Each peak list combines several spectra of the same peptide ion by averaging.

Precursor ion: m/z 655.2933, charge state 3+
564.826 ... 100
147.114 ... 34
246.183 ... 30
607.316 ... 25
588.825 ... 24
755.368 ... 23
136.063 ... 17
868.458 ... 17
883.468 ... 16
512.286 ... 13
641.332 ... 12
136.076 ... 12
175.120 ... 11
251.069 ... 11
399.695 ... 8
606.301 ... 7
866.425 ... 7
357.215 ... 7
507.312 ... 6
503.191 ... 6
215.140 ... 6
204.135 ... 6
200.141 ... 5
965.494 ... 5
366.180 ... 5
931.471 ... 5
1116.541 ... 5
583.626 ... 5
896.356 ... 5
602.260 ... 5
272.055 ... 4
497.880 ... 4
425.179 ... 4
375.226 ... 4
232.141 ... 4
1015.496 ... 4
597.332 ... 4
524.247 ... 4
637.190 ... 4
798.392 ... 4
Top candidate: MSAEH(ph)VLTM(ox)LNEHEVK
Estimated probability: 95%
Next best: M(ox)SAEH(ph)VLTMLNEHEVK, probability 5%
These differ only in where the modification sits.
Chemical formula: C79H131N22O30PS2 | Calculated mass: 1962.8581 Da | Share of listed intensity explained: 32% | Taxon: Escherichia coli | Order not shown by the fragments: M1-L7
Ion assignments for the first candidate: 147.114 y(1) | 246.183 y(2) | 357.215 y(3)-H2O | 366.180 internal HEV | 375.226 y(3) | 512.286 y(4) | 641.332 y(5) | 755.368 y(6) | 868.458 y(7) | 1015.496 y(8) | 1116.541 y(9)

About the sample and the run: This sample is of Escherichia coli origin. The spectra were recorded with HCD fragmentation.